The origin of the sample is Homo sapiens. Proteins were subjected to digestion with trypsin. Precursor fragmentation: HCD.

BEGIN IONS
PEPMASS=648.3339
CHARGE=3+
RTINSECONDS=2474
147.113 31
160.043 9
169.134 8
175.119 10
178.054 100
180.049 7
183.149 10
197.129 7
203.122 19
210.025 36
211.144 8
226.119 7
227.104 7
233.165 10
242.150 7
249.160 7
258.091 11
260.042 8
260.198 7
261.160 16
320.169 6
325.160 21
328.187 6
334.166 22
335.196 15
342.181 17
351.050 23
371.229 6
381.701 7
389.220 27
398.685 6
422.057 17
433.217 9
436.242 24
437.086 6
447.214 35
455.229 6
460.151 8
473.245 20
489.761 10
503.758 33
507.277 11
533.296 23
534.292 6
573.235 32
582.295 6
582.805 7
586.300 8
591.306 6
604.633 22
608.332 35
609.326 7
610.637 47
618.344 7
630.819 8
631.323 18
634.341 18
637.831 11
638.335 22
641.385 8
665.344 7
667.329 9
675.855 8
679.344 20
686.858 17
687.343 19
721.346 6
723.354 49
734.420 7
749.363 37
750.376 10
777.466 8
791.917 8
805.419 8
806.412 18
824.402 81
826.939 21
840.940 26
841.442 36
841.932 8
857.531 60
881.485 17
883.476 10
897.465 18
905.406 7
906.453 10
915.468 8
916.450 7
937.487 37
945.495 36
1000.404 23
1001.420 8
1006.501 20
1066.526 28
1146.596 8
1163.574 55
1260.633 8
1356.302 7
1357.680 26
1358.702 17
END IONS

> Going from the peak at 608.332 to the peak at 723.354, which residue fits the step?
The interval measures 115.022 and matches aspartate (D), residue mass 115.027.

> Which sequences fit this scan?
1) IPC[+57.0215]KSPPPELTDTATSTK (prob. 0.99)

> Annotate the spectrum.
y1: 147.113
a2: 183.149
b2: 211.144
y3: 335.196
b6^2: 342.181
b7-18^2: 381.701
y4: 436.242
b9^2: 503.758
y5: 507.277
int(PPPEL): 534.292
y11^2: 582.295
b5: 586.300
y6-17: 591.306
y6: 608.332
y17^3: 610.637
y12^2: 630.819
b6-18: 665.344
y13^2: 679.344
y7: 723.354
y8: 824.402
y17-18^2: 906.453
y9: 937.487
b9: 1006.501
y10: 1066.526
y11: 1163.574
y12: 1260.633
y13: 1357.680